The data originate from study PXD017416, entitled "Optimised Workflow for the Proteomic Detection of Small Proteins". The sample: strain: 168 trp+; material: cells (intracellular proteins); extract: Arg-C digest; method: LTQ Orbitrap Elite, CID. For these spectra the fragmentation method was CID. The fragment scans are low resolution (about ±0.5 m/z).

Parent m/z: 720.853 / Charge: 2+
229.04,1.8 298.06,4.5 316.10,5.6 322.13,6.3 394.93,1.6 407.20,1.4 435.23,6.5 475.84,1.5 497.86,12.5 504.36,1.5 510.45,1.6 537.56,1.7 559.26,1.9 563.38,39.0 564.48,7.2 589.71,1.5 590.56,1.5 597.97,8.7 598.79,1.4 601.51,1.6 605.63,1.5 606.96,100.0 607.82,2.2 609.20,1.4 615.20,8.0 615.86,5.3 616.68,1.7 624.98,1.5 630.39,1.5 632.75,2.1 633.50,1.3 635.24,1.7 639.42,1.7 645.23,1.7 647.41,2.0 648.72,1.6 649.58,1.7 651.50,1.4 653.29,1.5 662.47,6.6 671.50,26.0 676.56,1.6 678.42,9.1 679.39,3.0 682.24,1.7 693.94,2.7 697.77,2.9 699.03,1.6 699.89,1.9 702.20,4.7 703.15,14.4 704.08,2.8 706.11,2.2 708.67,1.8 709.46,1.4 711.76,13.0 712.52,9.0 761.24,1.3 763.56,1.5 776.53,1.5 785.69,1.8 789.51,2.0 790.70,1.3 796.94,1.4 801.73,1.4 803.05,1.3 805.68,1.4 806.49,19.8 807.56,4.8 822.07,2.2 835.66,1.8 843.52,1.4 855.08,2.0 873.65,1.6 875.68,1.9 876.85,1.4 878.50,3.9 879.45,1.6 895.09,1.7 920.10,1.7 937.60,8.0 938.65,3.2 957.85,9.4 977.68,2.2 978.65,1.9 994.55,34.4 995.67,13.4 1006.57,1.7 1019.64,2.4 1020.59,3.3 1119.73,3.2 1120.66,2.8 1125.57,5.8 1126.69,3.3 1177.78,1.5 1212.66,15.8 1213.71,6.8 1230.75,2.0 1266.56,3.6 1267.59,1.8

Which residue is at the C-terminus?
That is arginine (R).

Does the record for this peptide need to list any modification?
No.

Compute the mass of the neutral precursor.
In daltons, 1439.691, from (m/z − 1.00728) × 2.

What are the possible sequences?
VESMGMQDKIFR (99%)

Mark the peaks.
298.06: b3-H2O
316.10: b3
322.13: y2
435.23: y3
497.86: y8^2
563.38: y4
564.48: y4 M+1
597.97: y10-H2O^2
606.96: y10^2
671.50: y11^2
678.42: y5
679.39: y5 M+1
711.76: prec-H2O^2
789.51: y6-NH3
790.70: y6-NH3 M+1
806.49: y6
807.56: y6 M+1
878.50: b8
879.45: b8 M+1
937.60: y7
938.65: y7 M+1
994.55: y8
995.67: y8 M+1
1125.57: y9
1126.69: y9 M+1
1212.66: y10
1213.71: y10 M+1
1266.56: b11
1267.59: b11 M+1